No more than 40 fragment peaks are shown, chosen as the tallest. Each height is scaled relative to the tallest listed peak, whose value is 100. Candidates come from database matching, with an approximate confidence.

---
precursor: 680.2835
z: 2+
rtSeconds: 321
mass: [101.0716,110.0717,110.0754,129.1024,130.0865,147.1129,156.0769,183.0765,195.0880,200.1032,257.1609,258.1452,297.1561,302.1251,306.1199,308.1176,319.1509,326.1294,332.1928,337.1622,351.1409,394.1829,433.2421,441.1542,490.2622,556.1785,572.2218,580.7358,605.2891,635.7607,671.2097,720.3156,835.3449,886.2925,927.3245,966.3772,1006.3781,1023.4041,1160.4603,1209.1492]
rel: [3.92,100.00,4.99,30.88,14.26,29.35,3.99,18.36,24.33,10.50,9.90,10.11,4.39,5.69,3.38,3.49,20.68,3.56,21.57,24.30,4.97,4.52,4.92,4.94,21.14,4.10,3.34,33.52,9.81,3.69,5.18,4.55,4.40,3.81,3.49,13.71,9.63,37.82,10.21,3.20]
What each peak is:
- 147.1129: y1 +K
- 332.1928: y3 +GQ
- 433.2421: y4 +T
- 490.2622: y5 +G
- 605.2891: y6 +D
- 720.3156: y7 +D
- 835.3449: y8 +D
- 966.3772: y9 +M
- 1023.4041: y10 +G
- 1160.4603: y11 +H
- 580.7358: y11^2
- 200.1032: b2 +AQ
- 337.1622: b3 +H
- 394.1829: b4 +G
- 927.3245: b9
- 129.1024: y1-H2O
- 130.0865: y1-NH3
- 257.1609: y2-H2O
- 258.1452: y2-NH3
- 1006.3781: y10-NH3
- 572.2218: y11-NH3^2
- 635.7607: y12-H2O^2
- 183.0765: b2-NH3
- 319.1509: b3-H2O
- 195.0880: int. HG
- 326.1294: int. HGM
- 441.1542: int. HGMD
- 101.0716: immonium Q
- 110.0717: immonium H
Top hit: AQHGMDDDGTGQK
Probability correct: 0.99
Competing matches: none found
Mods: none | Error: +0.3 ppm | Explained intensity: 91% | Cleavages seen: 10 of 12 | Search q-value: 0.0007 | Measured neutral mass: 1358.552 Da | Order taken from the database: A1-Q2, G11-Q12

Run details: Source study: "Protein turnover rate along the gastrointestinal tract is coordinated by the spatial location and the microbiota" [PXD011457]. Sample species: Mus musculus. Proteins were subjected to digestion with trypsin. How were the ions fragmented? By HCD.